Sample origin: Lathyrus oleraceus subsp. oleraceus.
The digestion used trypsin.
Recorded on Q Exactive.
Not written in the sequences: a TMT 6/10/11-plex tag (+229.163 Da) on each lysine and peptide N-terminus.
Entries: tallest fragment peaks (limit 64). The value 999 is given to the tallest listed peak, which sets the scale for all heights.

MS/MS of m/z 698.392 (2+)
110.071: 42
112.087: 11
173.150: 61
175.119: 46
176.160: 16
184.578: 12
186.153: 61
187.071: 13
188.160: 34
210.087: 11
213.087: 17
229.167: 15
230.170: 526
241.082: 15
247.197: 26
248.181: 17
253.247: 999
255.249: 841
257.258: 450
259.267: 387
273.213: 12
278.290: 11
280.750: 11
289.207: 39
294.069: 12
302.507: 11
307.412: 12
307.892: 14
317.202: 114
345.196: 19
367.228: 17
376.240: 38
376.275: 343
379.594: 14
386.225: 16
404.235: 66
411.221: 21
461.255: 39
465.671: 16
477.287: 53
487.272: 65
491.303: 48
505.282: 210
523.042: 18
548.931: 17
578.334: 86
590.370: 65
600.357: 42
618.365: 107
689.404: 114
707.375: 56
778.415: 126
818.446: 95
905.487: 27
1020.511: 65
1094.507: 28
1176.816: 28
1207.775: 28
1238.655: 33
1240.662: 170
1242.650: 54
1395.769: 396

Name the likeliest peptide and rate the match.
{"SSTIAESDK": "99%"}

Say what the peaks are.
230.170 -> tag ion, 1395.769 -> prec, 376.275 -> y1, 505.282 -> b3, 778.415 -> y5, 689.404 -> b5, 317.202 -> b1, 618.365 -> b4, 818.446 -> b6, 578.334 -> y3, 404.235 -> b2, 487.272 -> b3-H2O, 590.370 -> a4, 1020.511 -> b8, 707.375 -> y4, 477.287 -> a3, 491.303 -> y2, 600.357 -> b4-H2O, 289.207 -> a1, 376.240 -> a2, 386.225 -> b2-H2O

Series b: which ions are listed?
b1, b2, b3, b4, b5, b6 and b8.

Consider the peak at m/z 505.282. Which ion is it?
m/z 505.282 = b3; the first 3 residues (SST), charge 1+.

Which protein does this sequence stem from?
1,4-alpha-glucan-branching enzyme 1, chloroplastic/amyloplastic (SBEI, Q41058, Pisum sativum), residues 58 to 66.

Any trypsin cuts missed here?
No missed cleavages.